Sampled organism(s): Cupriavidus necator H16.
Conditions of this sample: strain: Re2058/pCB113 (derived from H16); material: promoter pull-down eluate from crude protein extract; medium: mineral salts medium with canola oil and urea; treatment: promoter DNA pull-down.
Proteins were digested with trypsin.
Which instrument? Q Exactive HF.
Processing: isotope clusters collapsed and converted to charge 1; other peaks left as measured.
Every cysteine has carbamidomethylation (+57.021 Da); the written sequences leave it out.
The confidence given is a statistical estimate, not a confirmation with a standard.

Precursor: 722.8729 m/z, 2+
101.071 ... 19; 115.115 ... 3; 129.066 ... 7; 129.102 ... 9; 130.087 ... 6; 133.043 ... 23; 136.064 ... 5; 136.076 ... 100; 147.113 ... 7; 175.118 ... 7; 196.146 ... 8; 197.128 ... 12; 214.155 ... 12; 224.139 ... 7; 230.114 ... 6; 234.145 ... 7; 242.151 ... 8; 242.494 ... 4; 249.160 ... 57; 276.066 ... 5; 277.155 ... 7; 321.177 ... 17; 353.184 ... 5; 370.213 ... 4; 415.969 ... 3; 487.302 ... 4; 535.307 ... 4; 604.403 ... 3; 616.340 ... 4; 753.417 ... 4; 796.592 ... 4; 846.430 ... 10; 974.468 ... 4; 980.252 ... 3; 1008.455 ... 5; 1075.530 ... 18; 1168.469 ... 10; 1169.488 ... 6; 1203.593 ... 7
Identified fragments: 175.118 y1, 487.302 y4, 616.340 y5, 846.430 y7, 1075.530 y9, 1203.593 y10, 242.151 b2, 370.213 b3, 224.139 b2-18, 353.184 b3-17, 101.071 a1, 214.155 a2
Possible identities:
#1 QLQTQTEELQAR: 99%
Calculated mass: 1443.7318 Da | Mass error: -0.4 ppm | Precursor neutral mass: 1443.731 Da